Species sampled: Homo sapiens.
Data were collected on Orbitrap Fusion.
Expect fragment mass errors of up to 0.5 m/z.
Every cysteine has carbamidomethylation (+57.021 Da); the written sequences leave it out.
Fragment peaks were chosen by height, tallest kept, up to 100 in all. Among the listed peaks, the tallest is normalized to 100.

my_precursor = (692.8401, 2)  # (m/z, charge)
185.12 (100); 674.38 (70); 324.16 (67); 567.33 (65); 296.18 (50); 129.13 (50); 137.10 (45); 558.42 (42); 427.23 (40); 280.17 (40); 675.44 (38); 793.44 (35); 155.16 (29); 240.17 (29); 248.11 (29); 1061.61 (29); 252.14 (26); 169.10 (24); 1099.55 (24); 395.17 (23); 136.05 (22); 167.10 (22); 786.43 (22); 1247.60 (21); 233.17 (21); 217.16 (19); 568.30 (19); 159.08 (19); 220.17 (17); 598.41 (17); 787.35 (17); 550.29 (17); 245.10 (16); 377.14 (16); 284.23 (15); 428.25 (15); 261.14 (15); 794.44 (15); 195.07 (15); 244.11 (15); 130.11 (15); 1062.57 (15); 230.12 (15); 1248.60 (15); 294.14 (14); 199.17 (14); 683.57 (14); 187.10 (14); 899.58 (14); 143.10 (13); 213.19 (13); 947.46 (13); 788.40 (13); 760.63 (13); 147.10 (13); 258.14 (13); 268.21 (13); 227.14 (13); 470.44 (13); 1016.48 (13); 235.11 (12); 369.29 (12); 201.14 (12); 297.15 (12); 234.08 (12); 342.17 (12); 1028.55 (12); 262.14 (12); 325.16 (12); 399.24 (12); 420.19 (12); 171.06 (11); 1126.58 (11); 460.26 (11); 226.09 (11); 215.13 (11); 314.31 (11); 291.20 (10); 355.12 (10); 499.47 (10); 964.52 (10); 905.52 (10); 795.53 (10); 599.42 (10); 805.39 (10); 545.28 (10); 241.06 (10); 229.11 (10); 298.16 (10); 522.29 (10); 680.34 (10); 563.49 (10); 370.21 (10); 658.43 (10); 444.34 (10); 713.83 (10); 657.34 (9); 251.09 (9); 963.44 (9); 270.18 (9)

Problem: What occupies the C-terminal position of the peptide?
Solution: That is lysine (K).

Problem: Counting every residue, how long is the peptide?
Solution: 11 residues.

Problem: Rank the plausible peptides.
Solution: HWNSFDTQTLK(+8.01), 99%

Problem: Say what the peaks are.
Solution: 137.10 is y1-18 | 155.16 is y1 | 159.08 is imm W | 268.21 is y2 | 296.18 is a2 | 324.16 is b2 | 369.29 is y3 | 420.19 is b3-18 | 598.41 is y5 | 947.46 is y8 | 1016.48 is b8 | 1061.61 is y9 | 1062.57 is y9+i | 1099.55 is b9-18 | 1247.60 is y10 | 1248.60 is y10+i

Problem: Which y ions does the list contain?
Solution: y1, y2, y3, y5, y8, y9 and y10.

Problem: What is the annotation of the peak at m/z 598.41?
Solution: At m/z 598.41: y5, corresponding to the last 5 residues (TQTLK), charge 1+.

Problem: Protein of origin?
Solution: Natural cytotoxicity triggering receptor 3 ligand 1 (NCR3LG1, Q68D85), residues 304 to 314.

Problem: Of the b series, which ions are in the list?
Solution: b2 and b8.